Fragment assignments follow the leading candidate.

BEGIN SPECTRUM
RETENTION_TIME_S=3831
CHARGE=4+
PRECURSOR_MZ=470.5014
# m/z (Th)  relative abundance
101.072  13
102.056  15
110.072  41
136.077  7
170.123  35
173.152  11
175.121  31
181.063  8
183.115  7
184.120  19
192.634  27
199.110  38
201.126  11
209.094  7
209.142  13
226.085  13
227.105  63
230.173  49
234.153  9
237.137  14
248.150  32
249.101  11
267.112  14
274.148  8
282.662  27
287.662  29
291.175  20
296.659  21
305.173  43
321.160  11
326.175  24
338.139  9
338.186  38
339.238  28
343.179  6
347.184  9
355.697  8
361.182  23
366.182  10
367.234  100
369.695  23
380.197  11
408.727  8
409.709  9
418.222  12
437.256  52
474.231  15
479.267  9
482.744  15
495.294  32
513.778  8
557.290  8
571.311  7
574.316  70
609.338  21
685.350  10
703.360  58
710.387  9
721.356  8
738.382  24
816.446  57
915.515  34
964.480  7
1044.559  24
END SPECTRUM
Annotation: 101.072 (immonium Q); 102.056 (immonium E); 110.072 (immonium H); 136.077 (immonium Y); 175.121 (y1); 184.120 (b1++); 199.110 (internal-EP-CO); 209.094 (internal-EP-H2O); 209.142 (internal-HV-CO); 227.105 (internal-EP); 230.173 (intact tag); 237.137 (internal-HV); 248.150 (b2++); 249.101 (internal-EH-H2O); 267.112 (internal-EH); 287.662 (y4++); 296.659 (b3-NH3++); 305.173 (b3++); 321.160 (y2-NH3); 326.175 (internal-PEV); 338.186 (y2); 339.238 (a1); 343.179 (y5-H2O++); 361.182 (b4-NH3++); 366.182 (internal-EHV); 367.234 (b1); 369.695 (b4++); 380.197 (internal-LEH); 408.727 (y6++); 409.709 (b5-NH3++); 418.222 (b5++); 437.256 (y3); 474.231 (b6-NH3++); 479.267 (internal-VLEH); 482.744 (b6++); 495.294 (b2); 513.778 (y8-H2O++); 557.290 (y4-NH3); 571.311 (y9++); 574.316 (y4); 609.338 (b3); 685.350 (y5-H2O); 703.360 (y5); 710.387 (a4); 721.356 (b4-NH3); 738.382 (b4); 816.446 (y6); 915.515 (y7); 964.480 (b6); 1044.559 (y8)
Plausible peptides: {"(tmt)-HQNEPEVLEHVYR": "near certain, 99%"}
Modified residues: a TMT 6/10/11-plex tag on the N-terminus
Precursor mass error: +9.5 ppm
Species: Desulfitobacterium hafniense
Precursor neutral mass: 1877.976 Da
Order not fixed by the main ion series: none

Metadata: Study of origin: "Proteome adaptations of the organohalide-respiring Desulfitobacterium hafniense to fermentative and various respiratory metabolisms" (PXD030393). Species of origin: Desulfitobacterium hafniense DCB-2. Sample conditions: strain: DCB-2; material: cells; extract: OFF-Gel peptide fraction; fraction: 05. Enzymatic digestion was performed using trypsin. Spectra from Orbitrap Fusion Lumos, fragmentation method HCD.